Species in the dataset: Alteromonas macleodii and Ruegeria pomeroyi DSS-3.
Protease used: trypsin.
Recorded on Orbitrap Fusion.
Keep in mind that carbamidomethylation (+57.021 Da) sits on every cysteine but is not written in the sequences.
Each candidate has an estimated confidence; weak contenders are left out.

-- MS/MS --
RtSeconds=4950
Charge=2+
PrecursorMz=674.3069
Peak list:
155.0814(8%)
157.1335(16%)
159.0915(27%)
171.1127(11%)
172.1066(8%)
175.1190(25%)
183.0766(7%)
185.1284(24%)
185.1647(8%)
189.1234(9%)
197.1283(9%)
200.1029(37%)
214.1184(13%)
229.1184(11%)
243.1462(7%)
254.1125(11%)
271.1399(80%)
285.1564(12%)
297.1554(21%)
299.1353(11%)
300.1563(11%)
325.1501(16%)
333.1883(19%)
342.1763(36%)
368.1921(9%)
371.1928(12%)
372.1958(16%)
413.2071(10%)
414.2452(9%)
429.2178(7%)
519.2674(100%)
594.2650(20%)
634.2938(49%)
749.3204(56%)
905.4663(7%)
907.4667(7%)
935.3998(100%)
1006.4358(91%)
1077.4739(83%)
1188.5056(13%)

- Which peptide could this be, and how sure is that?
    AAQAAWDDWGTR (confidence 0.99)

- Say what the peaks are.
  175.1190 → y1 +R
333.1883 → y3 +GT
519.2674 → y4 +W
634.2938 → y5 +D
749.3204 → y6 +D
935.3998 → y7 +W
1006.4358 → y8 +A
1077.4739 → y9 +A
271.1399 → b3 +AAQ
342.1763 → b4 +A
1188.5056 → y10-NH3
594.2650 → y10-H2O++
254.1125 → b3-NH3
325.1501 → b4-NH3
243.1462 → a3
172.1066 → internal-AQ-CO
200.1029 → internal-AQ
159.0915 → immonium W